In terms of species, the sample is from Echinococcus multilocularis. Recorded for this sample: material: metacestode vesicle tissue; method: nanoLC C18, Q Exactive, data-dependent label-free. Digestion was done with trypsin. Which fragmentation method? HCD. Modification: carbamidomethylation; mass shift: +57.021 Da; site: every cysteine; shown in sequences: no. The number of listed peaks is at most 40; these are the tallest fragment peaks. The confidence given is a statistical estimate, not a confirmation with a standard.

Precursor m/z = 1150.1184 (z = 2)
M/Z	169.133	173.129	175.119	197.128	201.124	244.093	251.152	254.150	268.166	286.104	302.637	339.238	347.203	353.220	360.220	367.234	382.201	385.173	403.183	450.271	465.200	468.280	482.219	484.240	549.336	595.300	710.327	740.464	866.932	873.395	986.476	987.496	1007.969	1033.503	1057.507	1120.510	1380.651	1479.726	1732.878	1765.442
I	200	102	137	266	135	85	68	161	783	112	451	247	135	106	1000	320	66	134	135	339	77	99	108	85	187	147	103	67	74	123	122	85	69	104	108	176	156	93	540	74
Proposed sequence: TVPVAVPGVVFLSGGQSELDATR (confidence 0.90)
Monoisotopic mass: 2298.2220 Da
Precursor error: +0.1 ppm
Share of listed intensity explained: 47%
Bond coverage: 9 of 22
Ion assignments:
y1: 175.119
y3: 347.203
y10: 1033.503
y11: 1120.510
y13: 1380.651
y14: 1479.726
y17: 1732.878
y17(2+): 866.932
b2: 201.124
b5: 468.280
b5-18: 450.271
b6-18: 549.336
a2: 173.129
internal VPG: 254.150
internal PVA: 268.166
internal VPVA: 367.234